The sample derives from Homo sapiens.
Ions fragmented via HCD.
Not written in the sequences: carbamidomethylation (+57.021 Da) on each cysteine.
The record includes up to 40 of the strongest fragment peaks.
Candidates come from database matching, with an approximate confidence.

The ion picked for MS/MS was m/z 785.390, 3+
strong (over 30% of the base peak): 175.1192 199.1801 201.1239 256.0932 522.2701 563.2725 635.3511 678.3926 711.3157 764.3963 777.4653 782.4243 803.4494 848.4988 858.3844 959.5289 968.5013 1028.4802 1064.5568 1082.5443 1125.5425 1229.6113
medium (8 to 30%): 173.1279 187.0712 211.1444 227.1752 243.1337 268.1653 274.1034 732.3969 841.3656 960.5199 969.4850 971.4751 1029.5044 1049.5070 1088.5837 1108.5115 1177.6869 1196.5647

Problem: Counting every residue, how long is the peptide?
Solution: The peptide is 20 residues long.

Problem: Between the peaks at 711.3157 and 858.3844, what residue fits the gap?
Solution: Difference 147.0687, in line with phenylalanine (F) (residue mass 147.0684).

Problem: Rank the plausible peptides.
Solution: EAALHIFWNFPGIFGNQQQH
Estimated probability: 0.99
Alternatives: none close

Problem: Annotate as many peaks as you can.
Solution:
711.3157 → y6
858.3844 → y7
971.4751 → y8
1028.4802 → y9
1125.5425 → y10
563.2725 → y10++
522.2701 → b5
635.3511 → b6
782.4243 → b7
968.5013 → b8
1082.5443 → b9
1229.6113 → b10
841.3656 → y7-NH3
1108.5115 → y10-NH3
268.1653 → int. PGI

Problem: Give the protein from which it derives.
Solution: Importin-5 (IPO5, O00410), residues 149 to 168.

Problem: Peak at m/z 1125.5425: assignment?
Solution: m/z 1125.5425 is due to y10, that is, the last 10 residues (PGIFGNQQQH), charge 1+.

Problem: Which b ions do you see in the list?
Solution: b5, b6, b7, b8, b9 and b10.

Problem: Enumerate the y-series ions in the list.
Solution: y6, y7, y8, y9 and y10.